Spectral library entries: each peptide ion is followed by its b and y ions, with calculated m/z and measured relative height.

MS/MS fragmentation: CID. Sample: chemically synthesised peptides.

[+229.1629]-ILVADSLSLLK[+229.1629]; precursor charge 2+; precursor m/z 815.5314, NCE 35
343.2543 55 b(1)
376.2757 88 y(1)
401.7836 9 y(5)++
445.2996 5 y(6)++
456.3383 100 b(2)
489.3598 33 y(2)
538.3317 23 y(8)++
555.4067 50 b(3)
587.8658 8 y(9)++
602.4438 14 y(3)
626.4438 16 b(4)
689.4759 39 y(4)
741.4708 75 b(5)
802.5599 10 y(5)
828.5028 11 b(6)
889.5920 89 y(6)
941.5869 27 b(7)
1004.6190 37 y(7)
1028.6189 18 b(8)
1075.6560 63 y(8)
1141.7030 15 b(9)
1174.7245 55 y(9)
1254.7871 20 b(10)
1287.8085 39 y(10)

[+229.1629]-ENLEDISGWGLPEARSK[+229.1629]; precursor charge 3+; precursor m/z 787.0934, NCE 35
345.7266 23 y(4)++
359.2128 8 b(1)
376.2757 6 y(1)
458.7743 13 y(6)++
463.3078 11 y(2)
473.2557 13 b(2)
586.3398 12 b(3)
619.4089 2 y(3)
665.3774 22 y(10)++
690.4460 15 y(4)
708.8935 23 y(11)++
715.3824 18 b(4)
765.4355 100 y(12)++
819.4886 2 y(5)
822.9490 26 y(13)++
830.4093 100 b(5)
887.4703 18 y(14)++
916.5413 52 y(6)
943.4934 30 b(6)
948.9863 9 b(15)++
992.5023 8 b(16)++
1001.0338 44 y(16)++
1029.6254 5 y(7)
1030.5254 11 b(7)
1086.6469 19 y(8)
1087.5469 23 b(8)
1272.7262 3 y(9)
1273.6262 6 b(9)
1329.7477 5 y(10)
1330.6477 15 b(10)
1416.7797 8 y(11)
1443.7317 11 b(11)
1529.8638 2 y(12)
1644.8907 1 y(13)
1669.8270 5 b(13)

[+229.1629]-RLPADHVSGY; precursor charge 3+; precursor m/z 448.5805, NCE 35
182.0812 34 y(1)
193.6393 9 b(1)++
239.1026 19 y(2)
281.6346 1 y(5)++
326.1347 16 y(3)
334.2263 1 b(4)++
374.6667 2 y(7)++
391.7397 51 b(5)++
423.1931 1 y(8)++
425.2031 5 y(4)
460.2692 100 b(6)++
509.8034 81 b(7)++
553.3194 43 b(8)++
562.2620 2 y(5)
581.8301 50 b(9)++
782.4722 6 b(5)

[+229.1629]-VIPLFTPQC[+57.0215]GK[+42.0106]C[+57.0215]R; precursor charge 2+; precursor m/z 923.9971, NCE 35
329.2386 30 b(1)
442.3227 46 b(2)
474.2129 2 y(7)++
539.3754 1 b(3)
562.2766 5 y(4)
652.4595 6 b(4)
759.8814 10 y(12)++
799.5280 10 b(5)
850.3658 2 y(6)
900.5756 13 b(6)
947.4186 22 y(7)
997.6284 1 b(7)
1048.4663 20 y(8)
1195.5347 12 y(9)
1308.6188 2 y(10)
1405.6715 100 y(11)
1518.7556 14 y(12)

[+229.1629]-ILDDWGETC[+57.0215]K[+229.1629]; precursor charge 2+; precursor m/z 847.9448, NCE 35
343.2543 17 b(1)
376.2757 7 y(1)
456.3383 12 b(2)
536.3064 9 y(2)
571.3653 66 b(3)
620.2793 2 y(8)++
637.3541 28 y(3)
686.3922 100 b(4)
766.3967 7 y(4)
823.4181 21 y(5)
872.4716 10 b(5)
929.4930 3 b(6)
1009.4974 92 y(6)
1058.5356 16 b(7)
1124.5244 54 y(7)
1159.5833 5 b(8)
1239.5513 14 y(8)
1319.6139 3 b(9)
1352.6354 24 y(9)

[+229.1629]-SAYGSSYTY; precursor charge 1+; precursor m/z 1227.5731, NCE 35
388.2393 13 b(2)
551.3027 31 b(3)
608.3242 22 b(4)
677.2777 7 y(6)
695.3562 37 b(5)
782.3882 54 b(6)
840.3410 3 y(7)
911.3781 2 y(8)
945.4515 78 b(7)
1046.4993 100 b(8)

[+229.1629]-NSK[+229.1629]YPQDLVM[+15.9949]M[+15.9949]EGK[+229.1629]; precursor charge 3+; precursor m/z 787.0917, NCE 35
433.2972 12 y(2)
476.2868 12 b(4)++
562.3398 6 y(3)
646.3560 100 b(7)++
702.8980 25 b(8)++
709.3752 6 y(4)
752.4322 56 b(9)++
825.9499 19 b(10)++
856.4106 6 y(5)
899.4676 6 b(11)++
963.9889 12 b(12)++
1068.5631 12 y(7)

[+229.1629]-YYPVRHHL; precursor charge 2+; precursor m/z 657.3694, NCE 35
269.1608 9 y(2)
393.2336 20 b(1)
406.2197 9 y(3)
454.7632 11 b(5)++
461.2563 1 y(7)++
523.2927 7 b(6)++
556.2969 27 b(2)
562.3209 4 y(4)
591.8221 100 b(7)++
752.4180 6 b(4)
758.4420 33 y(6)
908.5192 21 b(5)
921.5054 28 y(7)
1045.5781 7 b(6)

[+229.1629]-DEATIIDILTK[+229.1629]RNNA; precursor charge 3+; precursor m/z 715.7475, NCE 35
345.1971 5 b(1)
416.2535 1 y(5)++
466.7774 1 y(6)++
474.2397 6 b(2)
523.3194 2 y(7)++
545.2769 7 b(3)
579.8615 100 y(8)++
637.3749 2 y(9)++
646.3245 7 b(4)
693.9169 4 y(10)++
750.4590 2 y(11)++
759.4086 12 b(5)
800.9828 2 y(12)++
831.4998 2 y(5)
836.5014 11 y(13)++
872.4927 5 b(6)
901.0227 10 y(14)++
914.5508 1 b(12)++
932.5475 4 y(6)
987.5196 52 b(7)
1028.5938 2 b(14)++
1045.6316 2 y(7)
1100.6036 2 b(8)
1158.7156 1 y(8)
1273.7426 1 y(9)

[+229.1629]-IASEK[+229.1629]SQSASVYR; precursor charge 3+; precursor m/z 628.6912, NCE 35
338.1823 9 y(2)
343.2543 26 b(1)
414.2914 13 b(2)
437.2507 4 y(3)
494.3156 20 b(5)++
501.3234 17 b(3)
524.2827 9 y(4)
537.8316 15 b(6)++
595.3198 15 y(5)
601.8609 61 b(7)++
645.3769 15 b(8)++
680.8954 35 b(9)++
682.3519 15 y(6)
692.3751 11 y(10)++
724.4115 100 b(10)++
735.8911 39 y(11)++
771.4097 80 y(12)++
773.9457 63 b(11)++
810.4105 7 y(7)
855.4774 65 b(12)++
897.4424 13 y(8)

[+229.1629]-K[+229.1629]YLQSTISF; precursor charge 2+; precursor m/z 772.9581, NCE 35
496.3207 10 b(4)++
539.8367 14 b(5)++
587.4281 4 b(1)
590.3605 53 b(6)++
646.9026 100 b(7)++
682.3406 2 y(6)
690.4186 84 b(8)++
750.4915 5 b(2)
863.5755 5 b(3)
991.6341 6 b(4)
1078.6661 3 b(5)
1179.7137 4 b(6)
1292.7979 2 b(7)

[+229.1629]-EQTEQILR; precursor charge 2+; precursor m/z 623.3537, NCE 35
175.1190 4 y(1)
288.2030 6 y(2)
359.2128 43 b(1)
401.2871 7 y(3)
487.2714 22 b(2)
529.3456 75 y(4)
588.3190 23 b(3)
658.3882 10 y(5)
717.3616 84 b(4)
759.4359 21 y(6)
845.4202 100 b(5)
887.4945 49 y(7)
958.5043 90 b(6)
1071.5884 77 b(7)

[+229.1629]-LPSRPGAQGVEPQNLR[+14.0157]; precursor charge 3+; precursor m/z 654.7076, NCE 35
189.1346 2 y(1)
302.2187 2 y(2)
321.1901 2 y(5)++
342.2237 6 b(4)++
343.2543 18 b(1)
416.2616 2 y(3)
440.3070 2 b(2)
454.7794 2 b(7)++
463.7563 2 y(8)++
518.8087 5 b(8)++
527.3391 4 b(3)
527.7856 2 y(9)++
544.3202 3 y(4)
547.3194 8 b(9)++
591.8149 2 y(11)++
596.8536 13 b(10)++
640.3413 12 y(12)++
641.3729 40 y(5)
661.3749 10 b(11)++
683.4402 3 b(4)
709.9013 7 b(12)++
718.3918 2 y(13)++
770.4155 8 y(6)
773.9306 9 b(13)++
810.4343 100 y(15)++
830.9520 32 b(14)++
869.4839 3 y(7)
887.4941 19 b(15)++
908.5515 1 b(7)
926.5054 9 y(8)
1036.6101 1 b(8)
1054.5640 1 y(9)
1279.6753 5 y(12)
1321.7426 3 b(11)

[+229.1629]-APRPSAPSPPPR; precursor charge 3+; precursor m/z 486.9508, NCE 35
175.1190 7 y(1)
185.1159 5 y(3)++
233.6423 12 y(4)++
272.1717 2 y(2)
277.6842 28 b(3)++
301.2073 17 b(1)
326.2106 16 b(4)++
361.2032 7 y(7)++
369.2245 12 y(3)
398.2601 2 b(2)
404.7192 1 y(8)++
405.2452 25 b(6)++
453.7716 9 b(7)++
466.2773 39 y(4)
497.2876 83 b(8)++
531.2961 12 y(10)++
545.8140 6 b(9)++
553.3093 9 y(5)
554.3612 9 b(3)
579.8226 27 y(11)++
594.3403 22 b(10)++
642.8668 23 b(11)++
650.3621 57 y(6)
651.4139 100 b(4)
721.3992 12 y(7)
808.4312 2 y(8)
809.4831 3 b(6)
905.4839 17 y(9)
906.5359 11 b(7)
993.5679 1 b(8)